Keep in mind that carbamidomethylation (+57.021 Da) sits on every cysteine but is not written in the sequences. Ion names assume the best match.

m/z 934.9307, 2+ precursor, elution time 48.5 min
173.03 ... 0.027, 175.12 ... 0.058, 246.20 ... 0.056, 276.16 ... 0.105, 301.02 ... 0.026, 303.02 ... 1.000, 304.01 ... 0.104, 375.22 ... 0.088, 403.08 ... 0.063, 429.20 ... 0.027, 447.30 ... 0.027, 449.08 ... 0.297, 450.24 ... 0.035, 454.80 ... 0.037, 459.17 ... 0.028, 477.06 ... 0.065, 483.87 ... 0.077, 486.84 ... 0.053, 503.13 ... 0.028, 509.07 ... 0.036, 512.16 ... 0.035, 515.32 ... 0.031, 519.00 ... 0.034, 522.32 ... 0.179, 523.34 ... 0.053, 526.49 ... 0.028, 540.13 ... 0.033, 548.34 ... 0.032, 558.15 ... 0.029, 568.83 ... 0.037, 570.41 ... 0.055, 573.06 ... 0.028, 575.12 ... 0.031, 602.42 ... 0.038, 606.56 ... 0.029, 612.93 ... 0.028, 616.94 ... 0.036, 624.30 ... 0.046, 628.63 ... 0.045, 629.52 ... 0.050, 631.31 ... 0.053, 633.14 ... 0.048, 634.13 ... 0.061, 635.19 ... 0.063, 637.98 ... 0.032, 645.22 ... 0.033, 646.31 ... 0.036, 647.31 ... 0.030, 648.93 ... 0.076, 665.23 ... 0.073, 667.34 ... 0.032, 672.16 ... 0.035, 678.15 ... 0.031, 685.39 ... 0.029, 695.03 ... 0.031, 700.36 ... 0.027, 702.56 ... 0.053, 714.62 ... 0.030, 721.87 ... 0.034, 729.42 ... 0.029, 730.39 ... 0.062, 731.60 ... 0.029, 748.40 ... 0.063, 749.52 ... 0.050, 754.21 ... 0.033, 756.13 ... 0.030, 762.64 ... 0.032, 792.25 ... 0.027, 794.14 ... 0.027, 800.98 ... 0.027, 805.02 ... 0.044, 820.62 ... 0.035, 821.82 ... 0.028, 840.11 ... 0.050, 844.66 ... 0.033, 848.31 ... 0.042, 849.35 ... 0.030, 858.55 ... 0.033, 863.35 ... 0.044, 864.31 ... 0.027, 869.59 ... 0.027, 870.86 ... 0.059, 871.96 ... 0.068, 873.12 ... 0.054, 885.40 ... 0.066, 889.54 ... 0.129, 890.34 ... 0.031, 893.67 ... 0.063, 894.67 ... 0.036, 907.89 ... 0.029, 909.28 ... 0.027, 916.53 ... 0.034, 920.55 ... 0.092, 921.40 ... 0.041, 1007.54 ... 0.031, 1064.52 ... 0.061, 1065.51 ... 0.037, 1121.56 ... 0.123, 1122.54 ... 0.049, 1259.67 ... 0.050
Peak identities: 173.03 b2, 175.12 y1, 276.16 y2, 375.22 y3, 429.20 b5-H2O, 522.32 y4, 523.34 y4 M+1, 920.55 y8, 1007.54 y9, 1064.52 y10, 1065.51 y10 M+1, 1121.56 y11, 1122.54 y11 M+1
What it could be: {"TAGGCSDVGGSGNNIFVTR": 0.99}
Elemental formula: C75H121N25O29S
Monoisotopic mass: 1867.8483 Da
Precursor error: -0.8 ppm
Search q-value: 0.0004
Protein match: Lipoprotein (N4G62_02485, A0ABU5LLS9)
Residues: 86-104
Measured neutral mass: 1867.847 Da

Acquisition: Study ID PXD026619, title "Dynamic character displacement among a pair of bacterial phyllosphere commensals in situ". Species listed for the study: Rhizobium sp. Leaf68 and Sphingomonas sp. Leaf257. The proteins had been digested by trypsin. Peptides were fragmented with HCD and the spectra were recorded on Orbitrap Fusion. The fragment scans are low resolution (about ±0.5 m/z).